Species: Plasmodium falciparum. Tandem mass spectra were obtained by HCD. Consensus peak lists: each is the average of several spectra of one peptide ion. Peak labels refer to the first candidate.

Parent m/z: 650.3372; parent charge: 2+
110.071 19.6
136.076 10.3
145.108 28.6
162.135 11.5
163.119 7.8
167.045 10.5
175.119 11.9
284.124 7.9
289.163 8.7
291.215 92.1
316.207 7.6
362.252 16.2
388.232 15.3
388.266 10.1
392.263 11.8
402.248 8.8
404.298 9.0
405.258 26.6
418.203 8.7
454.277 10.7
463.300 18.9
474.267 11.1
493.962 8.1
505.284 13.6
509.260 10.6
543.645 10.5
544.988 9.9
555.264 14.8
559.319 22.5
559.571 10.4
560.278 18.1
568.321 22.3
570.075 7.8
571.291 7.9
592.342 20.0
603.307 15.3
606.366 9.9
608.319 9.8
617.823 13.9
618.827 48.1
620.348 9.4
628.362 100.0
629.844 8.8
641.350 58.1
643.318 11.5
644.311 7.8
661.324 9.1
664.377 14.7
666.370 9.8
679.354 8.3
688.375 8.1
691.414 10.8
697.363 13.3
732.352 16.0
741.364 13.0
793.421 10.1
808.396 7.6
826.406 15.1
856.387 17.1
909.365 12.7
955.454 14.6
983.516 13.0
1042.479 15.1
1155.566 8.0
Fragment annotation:
Imm-Y: 136.076
whole tag: 145.108
y1: 291.215
y2-17: 388.232
y2: 405.258
b3: 474.267
y3: 568.321
b4: 603.307
y4-18: 679.354
y4: 697.363
b5: 732.352
y5-18: 808.396
y5: 826.406
y6: 955.454
y7: 1042.479
Top hit: (+144.10)-LSEEEYNK(+144.10), probability 99%
Modifications: an iTRAQ 4-plex tag on the N-terminus and an iTRAQ 4-plex tag on K8
Molecular formula: C51[13C]6H90N12[15N]2O20
Theoretical neutral mass: 1298.6598 Da
Explained intensity: 30%
Cleavages seen: 7 of 7
Order not shown by the fragments: none